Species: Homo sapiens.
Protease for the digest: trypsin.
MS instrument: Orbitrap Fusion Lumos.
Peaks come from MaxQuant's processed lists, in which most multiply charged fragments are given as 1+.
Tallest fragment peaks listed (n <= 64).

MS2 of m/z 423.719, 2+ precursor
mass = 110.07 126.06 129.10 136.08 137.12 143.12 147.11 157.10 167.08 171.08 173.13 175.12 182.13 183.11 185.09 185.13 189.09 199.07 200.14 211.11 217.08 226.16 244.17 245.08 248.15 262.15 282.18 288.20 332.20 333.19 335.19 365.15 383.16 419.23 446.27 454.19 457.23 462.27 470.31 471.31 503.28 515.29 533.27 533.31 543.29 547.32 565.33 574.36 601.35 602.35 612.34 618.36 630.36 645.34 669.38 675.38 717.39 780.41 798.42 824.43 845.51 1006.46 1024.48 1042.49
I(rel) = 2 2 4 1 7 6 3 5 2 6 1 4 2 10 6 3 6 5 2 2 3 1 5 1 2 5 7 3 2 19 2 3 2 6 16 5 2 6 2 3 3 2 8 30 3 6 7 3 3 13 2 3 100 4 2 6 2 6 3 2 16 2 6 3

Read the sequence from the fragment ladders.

Since the precursor at m/z 423.719 has charge 2+, its neutral mass is 845.423 Da.

y ions read from the C-terminal end; the starting point is water plus a proton (19.018):
y1 175.12: +156.10 = R
y2 262.15: +87.03 = S
y3 333.19: +71.04 = A
y4 446.27: +113.08 = L/I
y5 533.31: +87.04 = S
y6 630.36: +97.05 = P
y7 717.39: +87.03 = S
The whole peptide (MH+) lies 129.04 above the last y ion, matching E

For the matched peptide, ESPSLASR, the calculated mass is 845.424 Da. Caveat: nothing in these steps tells L from I.

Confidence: firm
What each peak is: int(SP-CO) (157.10) | int(SP-H2O) (167.08) | y1+ (175.12) | int(SP) (185.09) | int(LA) (185.13) | a2+ (189.09) | b2-H2O+ (199.07) | b2+ (217.08) | y2+ (262.15) | y3+ (333.19) | b4-H2O+ (383.16) | y4+ (446.27) | y5-H2O+ (515.29) | y5+ (533.31) | y6-H2O+ (612.34) | y6+ (630.36) | y7+ (717.39)